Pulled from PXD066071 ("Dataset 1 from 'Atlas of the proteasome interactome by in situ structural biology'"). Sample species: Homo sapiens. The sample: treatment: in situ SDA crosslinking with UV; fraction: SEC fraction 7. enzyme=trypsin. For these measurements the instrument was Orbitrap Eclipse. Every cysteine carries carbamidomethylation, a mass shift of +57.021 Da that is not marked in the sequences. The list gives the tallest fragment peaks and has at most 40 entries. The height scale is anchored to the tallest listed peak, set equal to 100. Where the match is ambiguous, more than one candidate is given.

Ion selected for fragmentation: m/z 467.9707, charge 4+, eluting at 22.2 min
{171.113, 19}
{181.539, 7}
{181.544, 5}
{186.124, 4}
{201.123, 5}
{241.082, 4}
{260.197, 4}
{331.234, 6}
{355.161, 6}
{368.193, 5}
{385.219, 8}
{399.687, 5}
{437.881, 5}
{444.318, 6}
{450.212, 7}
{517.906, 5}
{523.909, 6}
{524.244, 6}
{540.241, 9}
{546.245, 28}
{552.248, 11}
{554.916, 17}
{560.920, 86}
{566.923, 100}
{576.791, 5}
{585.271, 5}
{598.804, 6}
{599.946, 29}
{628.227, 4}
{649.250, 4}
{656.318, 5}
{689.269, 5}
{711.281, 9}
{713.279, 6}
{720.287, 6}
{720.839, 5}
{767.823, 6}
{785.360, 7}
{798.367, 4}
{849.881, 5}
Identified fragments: 566.923 y(14)(3+); 599.946 y(15)(3+); 171.113 b(2); 450.212 y(15)(4+); 785.360 y(13)(2+); 598.804 y(10)(2+); 524.244 y(13)(3+) M+1; 331.234 y(3); 444.318 y(4); 523.909 y(13)(3+); 713.279 b(12)(2+); 849.881 y(14)(2+); 720.839 y(12)(2+); 437.881 y(11)(3+); 656.318 y(11)(2+); 649.250 b(11)(2+); 260.197 y(2)
Top hit: AVEEEDKMTPEQLAIK + a calcium ion in place of two protons (+37.947 Da) (site open)
Match probability: 90%